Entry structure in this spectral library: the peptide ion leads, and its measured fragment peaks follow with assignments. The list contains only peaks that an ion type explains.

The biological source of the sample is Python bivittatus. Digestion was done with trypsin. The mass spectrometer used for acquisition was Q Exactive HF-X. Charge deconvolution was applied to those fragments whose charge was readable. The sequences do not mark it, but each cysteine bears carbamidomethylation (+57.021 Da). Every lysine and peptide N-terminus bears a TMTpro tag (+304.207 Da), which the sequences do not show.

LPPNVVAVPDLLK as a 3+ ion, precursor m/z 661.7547
- 143.12   1% "internal-VA-CO"
- 171.11   2% "internal-VA"
- 185.09   4% "internal-PD-CO"
- 199.14   1% "internal-VV"
- 212.10   1% "internal-PN"
- 213.09   19% "internal-PD"
- 270.18   1% "internal-VVA"
- 305.21   4% "intact tag"
- 309.16   14% "internal-PPN"
- 326.17   13% "internal-PDL"
- 390.30   3% "a1+"
- 408.22   6% "internal-PPNV"
- 418.30   40% "b1+"
- 439.25   2% "internal-PDLL"
- 451.32   36% "y1+"
- 507.29   5% "internal-PPNVV"
- 515.35   13% "b2+"
- 564.40   19% "y2+"
- 578.33   8% "internal-PPNVVA"
- 612.40   10% "b3+"
- 677.49   15% "y3+"
- 726.45   100% "b4+"
- 792.51   8% "y4+"
- 797.52   10% "a5+"
- 825.51   87% "b5+"
- 871.56   2% "y5-H2O+"
- 889.57   59% "y5+"
- 924.58   15% "b6+"
- 988.63   2% "y6+"
- 995.62   6% "b7+"
- 1059.67   2% "y7+"
- 1094.69   3% "b8+"
Estimated probability: 0.99

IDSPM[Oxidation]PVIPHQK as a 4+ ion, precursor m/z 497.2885
- 110.07   34% "Imm-H"
- 169.13   34% "internal-PV-CO"
- 197.13   51% "internal-PV"
- 207.12   10% "internal-PH-CO"
- 217.10   3% "internal-PM[Oxidation]-CO"
- 235.12   42% "internal-PH"
- 245.10   16% "internal-PM[Oxidation]"
- 266.12   4% "internal-HQ"
- 305.21   14% "intact tag"
- 310.21   7% "internal-PVI"
- 344.16   4% "internal-M[Oxidation]PV"
- 348.20   1% "internal-IPH"
- 363.18   7% "internal-PHQ"
- 374.90   2% "y7+++"
- 390.30   9% "a1+"
- 398.73   5% "y4-NH3++"
- 418.30   26% "b1+"
- 441.22   2% "internal-PM[Oxidation]PV"
- 451.32   39% "y1+"
- 457.25   1% "internal-M[Oxidation]PVI"
- 533.33   57% "b2+"
- 554.30   4% "internal-PM[Oxidation]PVI"
- 561.37   8% "y2-H2O+"
- 562.35   3% "y2-NH3+"
- 579.38   47% "y2+"
- 592.36   14% "a3+"
- 602.35   44% "b3-H2O+"
- 620.36   94% "b3+"
- 699.40   5% "b4-H2O+"
- 716.44   59% "y3+"
- 800.45   1% "b5-CH4SO+"
- 813.49   100% "y4+"
- 864.44   1% "b5+"
- 926.58   7% "y5+"
- 996.57   3% "b7-CH4SO+"
- 1109.65   11% "b8-CH4SO+"
- 1122.69   26% "y7+"
- 1343.76   4% "b10-CH4SO+"
Estimated probability: 0.99

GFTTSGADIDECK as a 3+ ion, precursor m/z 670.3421
- 120.08   20% "Imm-F"
- 145.06   7% "internal-SG"
- 171.08   5% "internal-TS-H2O"
- 187.07   3% "internal-AD"
- 189.09   3% "internal-TS"
- 201.12   21% "internal-DI-CO"
- 216.10   7% "internal-SGA"
- 217.08   7% "internal-DE-CO"
- 229.12   13% "internal-DI"
- 244.09   11% "internal-GAD"
- 245.08   10% "internal-DE"
- 305.21   25% "intact tag"
- 331.13   18% "internal-SGAD"
- 344.15   5% "internal-DID"
- 362.24   13% "b1+"
- 451.32   91% "y1+"
- 481.31   10% "a2+"
- 509.31   33% "b2+"
- 582.36   7% "a3+"
- 592.34   18% "b3-H2O+"
- 594.32   3% "y2-NH3+"
- 610.35   27% "b3+"
- 611.35   100% "y2+"
- 683.41   5% "a4+"
- 693.39   36% "b4-H2O+"
- 711.40   33% "b4+"
- 722.38   13% "y3-H2O+"
- 740.39   30% "y3+"
- 770.44   3% "a5+"
- 780.42   15% "b5-H2O+"
- 798.43   19% "b5+"
- 837.41   6% "y4-H2O+"
- 837.44   21% "b6-H2O+"
- 898.49   4% "a7+"
- 926.49   18% "b7+"
- 968.50   2% "y5+"
- 969.51   2% "y5+ M+1"
- 1023.51   5% "b8-H2O+"
- 1041.52   84% "b8+"
- 1083.53   3% "y6+"
- 1154.60   3% "b9+"
Estimated probability: 0.99